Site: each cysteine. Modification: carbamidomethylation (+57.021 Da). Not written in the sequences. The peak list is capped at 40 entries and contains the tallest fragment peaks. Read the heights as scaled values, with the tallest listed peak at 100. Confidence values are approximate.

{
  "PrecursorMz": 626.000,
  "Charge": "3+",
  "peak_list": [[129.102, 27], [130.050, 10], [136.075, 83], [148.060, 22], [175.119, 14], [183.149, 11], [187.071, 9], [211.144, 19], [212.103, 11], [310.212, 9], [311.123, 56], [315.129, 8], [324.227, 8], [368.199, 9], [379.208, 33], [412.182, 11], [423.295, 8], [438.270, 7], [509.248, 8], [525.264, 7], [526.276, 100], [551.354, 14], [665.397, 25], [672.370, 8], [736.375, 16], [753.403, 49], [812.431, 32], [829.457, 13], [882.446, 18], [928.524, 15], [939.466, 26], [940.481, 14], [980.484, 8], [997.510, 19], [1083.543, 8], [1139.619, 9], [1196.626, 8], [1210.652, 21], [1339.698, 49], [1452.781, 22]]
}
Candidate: AGKPKFGIEPNAELIYE (prob. 0.90)
PTMs: none
Chemical formula: C87H134N20O26
Calculated mass: 1874.9778 Da
Intensity explained: 38%
Backbone bonds with an ion: 7 of 16
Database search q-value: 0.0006
From protein: Peptidyl-prolyl cis-trans isomerase FKBP5 (FKBP5, Q13451)
Organism: Homo sapiens
Measured neutral mass: 1874.978 Da
Annotation: imm Y (136.075), y2 (311.123), b13 (1339.698), y1 (148.060), b14 (1452.781), b12 (1210.652), b9 (928.524), int EPNA (412.182), y1-18 (130.050), b11 (1139.619), int PKFGIE (672.370), int NAE (315.129), int PNAEL (525.264)

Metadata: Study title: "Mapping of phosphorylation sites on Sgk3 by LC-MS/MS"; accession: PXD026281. Biological source: Homo sapiens. Sample details: strain: HEK 293T cells (expression host); material: purified recombinant Sgk3 protein; extract: GluC digest. Proteolytic enzyme: Glu-C. Recorded on Q Exactive. Note that fragments of known charge are reported as if singly charged.